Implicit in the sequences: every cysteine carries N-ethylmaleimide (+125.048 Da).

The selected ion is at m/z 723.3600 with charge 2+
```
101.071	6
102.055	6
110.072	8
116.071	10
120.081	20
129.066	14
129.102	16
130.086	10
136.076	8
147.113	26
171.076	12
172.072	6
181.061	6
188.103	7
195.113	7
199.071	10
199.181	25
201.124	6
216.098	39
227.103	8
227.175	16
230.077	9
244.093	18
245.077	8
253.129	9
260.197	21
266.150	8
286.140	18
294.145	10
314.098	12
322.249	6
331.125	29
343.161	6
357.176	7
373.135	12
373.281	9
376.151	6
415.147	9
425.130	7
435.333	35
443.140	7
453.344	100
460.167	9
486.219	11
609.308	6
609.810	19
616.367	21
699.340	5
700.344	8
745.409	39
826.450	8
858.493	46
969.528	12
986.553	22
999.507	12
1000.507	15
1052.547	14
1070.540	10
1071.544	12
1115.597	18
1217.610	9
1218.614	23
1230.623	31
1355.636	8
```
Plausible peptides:
  TNDEQLENEIIK [0.99]
Monoisotopic mass: 1444.7046 Da; Source protein: Leucine aminopeptidase 1 (lap-1, P34629); Observed mass: 1444.705 Da; Order not shown by the fragments: T1-N2, N8-E9
Fragment matches: 101.071 (imm(Q)); 102.055 (imm(E)); 129.102 (y1-18); 130.086 (y1-17); 147.113 (y1); 188.103 (a2); 199.071 (b2-17); 216.098 (b2); 260.197 (y2); 314.098 (b3-17); 331.125 (b3); 357.176 (int. LEN); 373.135 (int. DEQ); 373.281 (y3); 443.140 (b4-17); 460.167 (b4); 486.219 (int. DEQL); 616.367 (y5); 745.409 (y6); 858.493 (y7); 969.528 (y8-17); 986.553 (y8); 1115.597 (y9); 1230.623 (y10)

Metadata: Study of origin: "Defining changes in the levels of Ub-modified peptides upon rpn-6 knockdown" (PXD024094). Organism of origin: Caenorhabditis elegans. Sample conditions: material: whole worms; genotype: wild type; time: day 5 of adulthood; extract: diGly (K-ε-GG) peptide enrichment; treatment: vector RNAi (control). The sample was digested using trypsin. The mass spectrometer used was Q Exactive HF, with HCD as the fragmentation method.